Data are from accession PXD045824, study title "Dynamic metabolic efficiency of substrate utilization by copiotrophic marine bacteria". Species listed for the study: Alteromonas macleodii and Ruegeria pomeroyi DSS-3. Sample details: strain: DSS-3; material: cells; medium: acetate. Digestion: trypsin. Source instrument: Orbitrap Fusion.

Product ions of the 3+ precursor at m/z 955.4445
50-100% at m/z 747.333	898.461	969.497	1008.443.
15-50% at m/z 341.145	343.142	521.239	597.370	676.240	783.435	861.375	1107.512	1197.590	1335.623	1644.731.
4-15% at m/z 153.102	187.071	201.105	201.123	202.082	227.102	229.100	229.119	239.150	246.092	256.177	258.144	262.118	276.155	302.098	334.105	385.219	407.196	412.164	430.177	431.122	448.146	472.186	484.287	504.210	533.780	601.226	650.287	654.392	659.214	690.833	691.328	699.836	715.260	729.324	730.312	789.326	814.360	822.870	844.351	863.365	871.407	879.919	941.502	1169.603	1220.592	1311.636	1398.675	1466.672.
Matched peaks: int(GE) = 187.071; int(PM-CO) = 201.105; int(EV-CO) = 201.123; int(NS) = 202.082; int(PE) = 227.102; int(PM) = 229.100; int(EV) = 229.119; b2-NH3 = 239.150; int(MN) = 246.092; b2 = 256.177; y2-H2O = 258.144; int(FN) = 262.118; y2 = 276.155; int(GED) = 302.098; int(SMD) = 334.105; int(NPE) = 341.145; int(PMN) = 343.142; b3 = 385.219; y3 = 407.196; int(PMNS) = 430.177; int(NSMD) = 448.146; int(PENM) = 472.186; b4 = 484.287; y4-NH3 = 504.210; y4 = 521.239; b10 2+ = 533.780; b5 = 597.370; int(PENME) = 601.226; y5 = 650.287; b6 = 654.392; int(PMNSMD) = 676.240; b13-H2O 2+ = 690.833; b13-NH3 2+ = 691.328; b13 2+ = 699.836; y6-H2O = 729.324; y6-NH3 = 730.312; y6 = 747.333; b7 = 783.435; b15-NH3 2+ = 814.360; b15 2+ = 822.870; y7-NH3 = 844.351; y7 = 861.375; b8 = 898.461; a9 = 941.502; b9 = 969.497; y8 = 1008.443; y9 = 1107.512; a11 = 1169.603; b11 = 1197.590; y10 = 1220.592; b12 = 1311.636; y11 = 1335.623; b13 = 1398.675; y12 = 1466.672; b15 = 1644.731
Proposed sequence: VREVLGEDAPMNSMDLVFNPENMEK
Posterior probability: 0.99
Modifications: none | Formula: C121H194N32O42S3 | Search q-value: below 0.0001 | Protein match: Putrescine-binding periplasmic protein (potF, Q5LMU3) | Taxon: Ruegeria pomeroyi | Observed mass: 2863.312 Da | Residues whose order the peaks leave open: V1-R2, E24-K25